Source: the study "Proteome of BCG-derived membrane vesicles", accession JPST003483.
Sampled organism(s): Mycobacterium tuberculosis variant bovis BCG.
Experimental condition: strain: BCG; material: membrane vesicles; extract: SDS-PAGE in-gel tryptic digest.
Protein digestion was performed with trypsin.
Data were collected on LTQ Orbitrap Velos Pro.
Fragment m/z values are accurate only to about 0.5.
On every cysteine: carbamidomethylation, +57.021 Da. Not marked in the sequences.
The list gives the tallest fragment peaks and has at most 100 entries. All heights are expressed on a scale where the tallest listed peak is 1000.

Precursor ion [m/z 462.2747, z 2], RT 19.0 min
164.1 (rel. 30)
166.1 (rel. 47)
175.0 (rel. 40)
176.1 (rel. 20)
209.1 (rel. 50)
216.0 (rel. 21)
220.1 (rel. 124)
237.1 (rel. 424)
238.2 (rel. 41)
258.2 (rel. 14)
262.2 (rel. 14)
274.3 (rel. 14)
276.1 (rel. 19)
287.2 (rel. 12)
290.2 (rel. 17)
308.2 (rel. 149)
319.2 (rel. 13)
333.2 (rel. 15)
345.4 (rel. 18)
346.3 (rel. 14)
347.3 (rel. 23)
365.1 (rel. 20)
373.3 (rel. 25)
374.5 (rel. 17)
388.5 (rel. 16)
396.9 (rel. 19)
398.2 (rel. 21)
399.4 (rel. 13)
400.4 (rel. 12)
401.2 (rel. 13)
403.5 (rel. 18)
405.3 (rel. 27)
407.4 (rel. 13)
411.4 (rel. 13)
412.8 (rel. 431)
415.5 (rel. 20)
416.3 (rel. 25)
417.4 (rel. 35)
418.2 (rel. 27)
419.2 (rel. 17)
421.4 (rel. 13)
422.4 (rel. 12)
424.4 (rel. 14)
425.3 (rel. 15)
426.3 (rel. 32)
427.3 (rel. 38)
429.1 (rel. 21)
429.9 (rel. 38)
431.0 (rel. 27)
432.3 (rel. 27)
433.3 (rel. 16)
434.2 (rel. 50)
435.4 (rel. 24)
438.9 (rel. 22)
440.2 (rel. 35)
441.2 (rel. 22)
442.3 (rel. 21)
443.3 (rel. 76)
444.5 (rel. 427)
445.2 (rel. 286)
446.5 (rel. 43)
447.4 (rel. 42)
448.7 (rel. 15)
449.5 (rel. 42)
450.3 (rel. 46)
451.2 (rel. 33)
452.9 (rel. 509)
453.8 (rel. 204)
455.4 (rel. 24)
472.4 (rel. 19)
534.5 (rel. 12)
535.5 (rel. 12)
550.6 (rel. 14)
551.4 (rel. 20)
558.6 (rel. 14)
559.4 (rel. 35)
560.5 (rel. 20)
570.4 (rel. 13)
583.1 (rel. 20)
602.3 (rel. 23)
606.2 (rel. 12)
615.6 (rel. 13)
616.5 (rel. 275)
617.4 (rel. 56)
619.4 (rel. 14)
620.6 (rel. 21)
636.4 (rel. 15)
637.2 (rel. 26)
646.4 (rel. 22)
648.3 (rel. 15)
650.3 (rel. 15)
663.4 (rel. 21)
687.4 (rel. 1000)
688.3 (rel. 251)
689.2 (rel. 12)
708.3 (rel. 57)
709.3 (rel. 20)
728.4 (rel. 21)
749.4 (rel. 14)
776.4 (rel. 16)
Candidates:
1. VHAGSVVVR	firm, 99%
Error: -0.0 ppm; Explained intensity: 55%; Cleavages seen: 5 of 8; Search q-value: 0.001; Protein match: Manganese-exporting P-type ATPase (ctpC, P9WPT5); Observed mass: 922.535 Da; Order not shown by the fragments: G4-V6
Interpreted peaks: 175.0: y(1), 209.1: a(2), 220.1: b(2)-NH3, 237.1: b(2), 308.2: b(3), 373.3: y(3), 412.8: y(8)++, 434.2: b(5)-H2O, 452.9: parent-H2O++, 551.4: b(6), 616.5: y(6), 617.4: y(6) M+1, 687.4: y(7), 688.3: y(7) M+1